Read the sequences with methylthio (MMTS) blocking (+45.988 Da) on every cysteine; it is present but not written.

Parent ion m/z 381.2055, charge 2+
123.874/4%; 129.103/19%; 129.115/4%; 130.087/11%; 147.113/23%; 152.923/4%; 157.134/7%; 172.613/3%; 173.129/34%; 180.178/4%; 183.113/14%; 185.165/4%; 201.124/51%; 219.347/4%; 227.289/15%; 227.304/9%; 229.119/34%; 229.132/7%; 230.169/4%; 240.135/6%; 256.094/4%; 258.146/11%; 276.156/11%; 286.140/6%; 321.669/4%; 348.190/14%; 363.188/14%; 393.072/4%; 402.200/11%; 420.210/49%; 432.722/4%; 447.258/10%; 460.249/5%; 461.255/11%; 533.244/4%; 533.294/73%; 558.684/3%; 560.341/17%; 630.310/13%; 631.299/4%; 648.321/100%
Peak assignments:
y(1)-H2O 129.103
y(1)-NH3 130.087
y(1) 147.113
a(2) 201.124
b(2) 229.119
y(2)-H2O 258.146
y(2) 276.156
int DLG 286.140
y(3) 363.188
y(4)-H2O 402.200
y(4) 420.210
y(5) 533.294
y(6)-H2O 630.310
y(6)-NH3 631.299
y(6) 648.321
Ranked matches:
1. LDLGSEK (confidence 99%)
Modifications: none; Elemental formula: C32H56N8O13; Calculated mass: 760.3967 Da; Bonds covered: 6 of 6; Neutral mass: 760.396 Da; Order taken from the database: none

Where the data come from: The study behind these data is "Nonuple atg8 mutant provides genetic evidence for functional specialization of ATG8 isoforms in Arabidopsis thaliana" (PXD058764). The material is from Arabidopsis thaliana. Recorded for this sample: strain: Col-0; material: seedlings, 7-day-old; extract: streptavidin pull-down of biotinylated proteins, on-bead trypsin digest. The digest was prepared with trypsin. Instrument: Orbitrap Exploris 480, HCD.